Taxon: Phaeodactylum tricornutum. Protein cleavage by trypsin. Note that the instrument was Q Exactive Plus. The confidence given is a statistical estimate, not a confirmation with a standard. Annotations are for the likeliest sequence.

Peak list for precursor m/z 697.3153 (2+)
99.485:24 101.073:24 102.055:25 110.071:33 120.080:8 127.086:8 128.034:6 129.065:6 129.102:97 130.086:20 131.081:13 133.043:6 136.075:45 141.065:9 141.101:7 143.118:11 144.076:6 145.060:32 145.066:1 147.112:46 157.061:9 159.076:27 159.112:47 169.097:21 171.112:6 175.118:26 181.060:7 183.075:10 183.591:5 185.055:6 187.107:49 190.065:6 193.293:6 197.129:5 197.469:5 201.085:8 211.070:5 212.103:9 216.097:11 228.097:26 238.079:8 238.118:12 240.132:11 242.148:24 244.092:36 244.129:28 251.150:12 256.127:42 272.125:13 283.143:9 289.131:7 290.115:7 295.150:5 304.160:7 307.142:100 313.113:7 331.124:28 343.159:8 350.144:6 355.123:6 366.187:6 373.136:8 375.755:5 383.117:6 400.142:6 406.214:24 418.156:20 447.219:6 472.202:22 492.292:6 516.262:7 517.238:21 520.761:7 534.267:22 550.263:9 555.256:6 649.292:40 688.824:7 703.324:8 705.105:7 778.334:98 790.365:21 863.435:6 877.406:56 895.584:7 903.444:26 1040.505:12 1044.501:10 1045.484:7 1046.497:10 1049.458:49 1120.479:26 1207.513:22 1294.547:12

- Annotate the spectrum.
  102.055 = immonium E, 129.102 = y(1)-18, 130.086 = y(1)-17, 131.081 = int. SA-28, 133.043 = immonium C(cam), 141.065 = int. SA-18, 147.112 = y(1), 159.076 = int. SA, 159.112 = a(2), 169.097 = b(2)-18, 187.107 = b(2), 216.097 = int. AD(cam)-28, 244.092 = int. AD(cam), 244.129 = int. D(cam)V-28, 256.127 = b(3)-18, 272.125 = int. D(cam)V, 289.131 = y(2)-18, 290.115 = y(2)-17, 307.142 = y(2), 313.113 = int. SAD(cam)-18, 331.124 = int. SAD(cam), 343.159 = int. AD(cam)V, 355.123 = int. EDQ-18, 373.136 = int. EDQ, 406.214 = y(3), 418.156 = int. SSAD(cam), 472.202 = int. AD(cam)VE, 517.238 = y(4)-17, 534.267 = y(4), 649.292 = y(5), 778.334 = y(6), 877.406 = y(7), 1049.458 = y(8), 1120.479 = y(9), 1207.513 = y(10), 1294.547 = y(11)

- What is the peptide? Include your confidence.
  VSSAD(cam)VEDQVC(cam)K
Est. probability: 0.90
Next best: none in contention

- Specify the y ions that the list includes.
  y1, y2, y3, y4, y5, y6, y7, y8, y9, y10 and y11.

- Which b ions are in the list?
  b2.

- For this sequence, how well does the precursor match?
  By calculation the m/z is 697.3168, which means an error of -2.2 ppm.

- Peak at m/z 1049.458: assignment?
  Ion y(8) is the peak at m/z 1049.458: the last 8 residues (DVEDQVCK), charge 1+.